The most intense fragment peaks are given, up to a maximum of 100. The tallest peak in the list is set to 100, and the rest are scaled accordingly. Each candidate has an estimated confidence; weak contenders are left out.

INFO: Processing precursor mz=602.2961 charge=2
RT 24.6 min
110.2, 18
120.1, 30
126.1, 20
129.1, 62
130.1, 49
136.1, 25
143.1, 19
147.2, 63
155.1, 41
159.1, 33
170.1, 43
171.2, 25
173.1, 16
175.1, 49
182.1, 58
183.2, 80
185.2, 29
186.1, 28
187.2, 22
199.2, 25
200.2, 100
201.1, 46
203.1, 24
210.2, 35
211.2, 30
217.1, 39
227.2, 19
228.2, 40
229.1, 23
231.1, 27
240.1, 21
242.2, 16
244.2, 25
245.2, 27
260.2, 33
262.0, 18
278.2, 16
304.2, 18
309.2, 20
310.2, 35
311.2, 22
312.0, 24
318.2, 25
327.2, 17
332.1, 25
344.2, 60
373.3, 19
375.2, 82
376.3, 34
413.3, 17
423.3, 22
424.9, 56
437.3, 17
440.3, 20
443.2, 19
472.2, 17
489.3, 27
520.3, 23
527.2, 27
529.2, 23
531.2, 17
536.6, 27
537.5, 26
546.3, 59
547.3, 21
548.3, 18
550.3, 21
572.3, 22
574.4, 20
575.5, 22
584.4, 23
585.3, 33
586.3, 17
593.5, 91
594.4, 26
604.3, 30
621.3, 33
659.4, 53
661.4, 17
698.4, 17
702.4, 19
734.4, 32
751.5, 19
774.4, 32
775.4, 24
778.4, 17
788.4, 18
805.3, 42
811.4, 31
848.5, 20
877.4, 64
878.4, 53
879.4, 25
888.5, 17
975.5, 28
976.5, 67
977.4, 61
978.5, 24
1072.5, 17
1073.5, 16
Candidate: QVVCDLGNPMK, 0.99
PTMs: none | Elemental formula: C50H86N14O16S2 | Calculated monoisotopic mass: 1202.5788 Da | Error: -0.9 ppm | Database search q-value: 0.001 | From protein: Integrin alpha-V (Itgav, P43406) | Position in protein: 708-718 | Measured neutral mass: 1202.578 Da
Matched peaks: 147.2 [y1], 278.2 [y2], 375.2 [y3], 489.3 [y4], 546.3 [y5], 659.4 [y6], 774.4 [y7], 877.4 [y8], 976.5 [y9], 228.2 [b2], 327.2 [b3], 129.1 [y1-H2O], 260.2 [y2-H2O], 472.2 [y4-NH3], 210.2 [b2-H2O], 309.2 [b3-H2O], 310.2 [b3-NH3], 413.3 [b4-NH3], 527.2 [b5-H2O], 811.4 [b8-H2O], 200.2 [a2], 593.5 [precursor-H2O^2], 547.3 [y5 M+1]

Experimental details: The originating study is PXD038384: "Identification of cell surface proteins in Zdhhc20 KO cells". Source species: Mus musculus. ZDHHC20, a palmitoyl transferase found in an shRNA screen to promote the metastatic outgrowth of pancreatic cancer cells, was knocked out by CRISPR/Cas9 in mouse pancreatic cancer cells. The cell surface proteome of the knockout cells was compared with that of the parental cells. Sample conditions: material: pancreatic cancer cells; genotype: wild type (parental); extract: cell surface biotinylation enrichment. Enzyme: trypsin. The fragmentation method was HCD, and the measurements were made on Orbitrap Fusion Lumos. MS2 resolution: low (0.5 m/z tolerance).